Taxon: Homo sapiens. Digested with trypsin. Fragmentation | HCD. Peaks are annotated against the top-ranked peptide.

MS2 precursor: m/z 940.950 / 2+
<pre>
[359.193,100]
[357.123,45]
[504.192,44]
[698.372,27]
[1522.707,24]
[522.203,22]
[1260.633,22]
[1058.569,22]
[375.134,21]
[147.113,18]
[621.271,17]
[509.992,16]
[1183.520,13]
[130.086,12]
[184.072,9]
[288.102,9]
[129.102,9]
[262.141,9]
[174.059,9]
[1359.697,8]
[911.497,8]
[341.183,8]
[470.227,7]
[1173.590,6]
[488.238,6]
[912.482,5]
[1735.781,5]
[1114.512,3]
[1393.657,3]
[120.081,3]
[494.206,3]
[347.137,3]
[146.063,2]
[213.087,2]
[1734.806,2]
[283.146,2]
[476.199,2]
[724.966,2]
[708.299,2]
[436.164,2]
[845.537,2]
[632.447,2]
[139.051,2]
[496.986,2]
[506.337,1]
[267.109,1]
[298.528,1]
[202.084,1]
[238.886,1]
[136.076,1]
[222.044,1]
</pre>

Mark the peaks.
147.113 (y1), 262.141 (y2), 359.193 (y3), 488.238 (y4), 698.372 (y6), 911.497 (y8), 1058.569 (y9), 1173.590 (y10), 1260.633 (y11), 1359.697 (y12), 174.059 (b1), 288.102 (b2), 375.134 (b3), 522.203 (b4), 621.271 (b5), 708.299 (b6), 1183.520 (b10), 1393.657 (b12), 1522.707 (b13), 129.102 (y1-18), 130.086 (y1-17), 341.183 (y3-18), 470.227 (y4-18), 357.123 (b3-18), 504.192 (b4-18), 146.063 (a1), 347.137 (a3), 494.206 (a4), 184.072 (internal NS-18), 202.084 (internal NS), 213.087 (internal PD), 120.081 (imm. F)

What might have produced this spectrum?
(ac)-MNSFVSDFGRPLEPDK [0.99]